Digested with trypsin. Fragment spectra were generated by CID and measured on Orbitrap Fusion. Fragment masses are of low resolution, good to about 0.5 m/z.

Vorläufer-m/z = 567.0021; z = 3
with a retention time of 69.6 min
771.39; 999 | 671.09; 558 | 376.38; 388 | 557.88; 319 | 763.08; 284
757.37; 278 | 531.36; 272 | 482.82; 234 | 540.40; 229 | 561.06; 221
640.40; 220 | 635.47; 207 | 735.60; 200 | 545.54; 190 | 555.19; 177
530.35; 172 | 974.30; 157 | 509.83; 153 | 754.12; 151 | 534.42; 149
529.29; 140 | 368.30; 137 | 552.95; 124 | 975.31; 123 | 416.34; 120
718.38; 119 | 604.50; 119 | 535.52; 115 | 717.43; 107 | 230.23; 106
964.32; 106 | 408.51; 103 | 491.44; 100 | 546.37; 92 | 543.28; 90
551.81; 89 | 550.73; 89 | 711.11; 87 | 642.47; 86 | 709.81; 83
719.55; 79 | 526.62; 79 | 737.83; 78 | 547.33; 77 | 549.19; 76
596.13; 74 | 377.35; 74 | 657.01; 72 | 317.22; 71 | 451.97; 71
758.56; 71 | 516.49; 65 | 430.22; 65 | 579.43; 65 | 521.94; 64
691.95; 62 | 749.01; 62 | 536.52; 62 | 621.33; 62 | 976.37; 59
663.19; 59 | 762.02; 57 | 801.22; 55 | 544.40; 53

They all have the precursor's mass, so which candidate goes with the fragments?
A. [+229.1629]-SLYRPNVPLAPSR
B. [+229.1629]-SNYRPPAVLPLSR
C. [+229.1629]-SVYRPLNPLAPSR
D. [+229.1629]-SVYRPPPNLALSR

Choice C, [+229.1629]-SVYRPLNPLAPSR. Ion types: b and y; matched: 11 for A, 7 for B, 20 for C and 13 for D.

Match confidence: very strong, 99%
Fragment ions: 317.22: b1, 416.34: b2, 430.22: y4, 482.82: y9²⁺, 530.35: b7²⁺, 543.28: y5, 579.43: b3, 635.47: b9²⁺, 640.40: y6, 642.47: y11²⁺, 671.09: b10²⁺, 691.95: y12²⁺, 717.43: b4-H2O, 718.38: b4-NH3, 735.60: b4, 763.08: b12²⁺